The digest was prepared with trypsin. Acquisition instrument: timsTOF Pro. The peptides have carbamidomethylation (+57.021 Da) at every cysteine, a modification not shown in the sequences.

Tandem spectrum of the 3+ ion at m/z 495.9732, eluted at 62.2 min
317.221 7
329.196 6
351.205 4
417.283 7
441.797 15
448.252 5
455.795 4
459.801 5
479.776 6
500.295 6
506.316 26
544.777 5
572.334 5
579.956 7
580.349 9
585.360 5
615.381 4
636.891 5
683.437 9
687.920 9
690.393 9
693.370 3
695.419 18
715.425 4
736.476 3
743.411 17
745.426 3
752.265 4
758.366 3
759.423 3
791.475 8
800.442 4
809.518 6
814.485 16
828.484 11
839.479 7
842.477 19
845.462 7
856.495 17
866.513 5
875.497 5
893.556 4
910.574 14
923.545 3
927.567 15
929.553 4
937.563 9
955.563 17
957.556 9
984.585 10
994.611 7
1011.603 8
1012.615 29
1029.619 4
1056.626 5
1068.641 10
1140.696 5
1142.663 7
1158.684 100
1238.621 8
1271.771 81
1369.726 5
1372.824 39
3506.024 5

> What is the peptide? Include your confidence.
ITIFTARPGIVIGK [99%]

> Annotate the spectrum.
  317.221 y3
  455.795 y9^2
  506.316 y10^2
  585.360 b11^2
  683.437 y7
  893.556 y9-17
  910.574 y9
  929.553 a9
  957.556 b9
  994.611 y10-17
  1140.696 y11-18
  1158.684 y11
  1271.771 y12
  1372.824 y13